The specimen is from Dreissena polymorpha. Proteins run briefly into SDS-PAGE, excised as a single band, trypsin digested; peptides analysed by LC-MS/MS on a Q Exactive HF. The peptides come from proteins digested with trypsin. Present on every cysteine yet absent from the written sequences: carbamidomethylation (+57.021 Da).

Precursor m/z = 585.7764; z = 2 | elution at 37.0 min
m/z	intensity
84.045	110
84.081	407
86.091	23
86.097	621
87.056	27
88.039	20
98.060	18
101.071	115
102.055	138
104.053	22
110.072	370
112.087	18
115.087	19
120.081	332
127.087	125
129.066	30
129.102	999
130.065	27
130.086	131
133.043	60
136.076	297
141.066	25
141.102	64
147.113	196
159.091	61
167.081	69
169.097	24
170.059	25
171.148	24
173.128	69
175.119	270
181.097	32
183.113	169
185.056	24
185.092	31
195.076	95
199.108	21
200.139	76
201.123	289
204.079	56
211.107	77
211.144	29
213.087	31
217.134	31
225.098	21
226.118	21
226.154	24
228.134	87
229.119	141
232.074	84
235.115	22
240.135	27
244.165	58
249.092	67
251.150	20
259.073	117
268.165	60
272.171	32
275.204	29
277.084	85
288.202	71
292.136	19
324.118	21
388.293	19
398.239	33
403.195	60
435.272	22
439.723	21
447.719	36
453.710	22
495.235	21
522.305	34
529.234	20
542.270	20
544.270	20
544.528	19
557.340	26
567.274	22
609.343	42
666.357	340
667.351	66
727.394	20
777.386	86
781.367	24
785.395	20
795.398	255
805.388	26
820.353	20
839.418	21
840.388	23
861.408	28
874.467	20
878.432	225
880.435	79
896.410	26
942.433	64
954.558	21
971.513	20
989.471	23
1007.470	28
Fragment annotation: 175.12 -> y1+, 288.20 -> y2+, 435.27 -> y3+, 522.31 -> y4+, 609.34 -> y5+, 666.36 -> y6+, 795.40 -> y7+, 942.43 -> y8+, 229.12 -> b2+, 777.39 -> y7-H2O+, 878.43 -> y8-CH4SO+, 211.11 -> b2-H2O+, 201.12 -> a2+, 84.05 -> immonium E-H2O, 86.10 -> immonium L/I, 102.06 -> immonium E, 104.05 -> immonium M, 112.09 -> immonium R-NH3, 120.08 -> immonium F
Best candidate: VEM[Oxidation]EGSSFIR
Match probability: 99%
Elemental formula: C49H79N13O18S; Calculated mass: 1169.5387 Da; Stretches of unproven order: V1-E2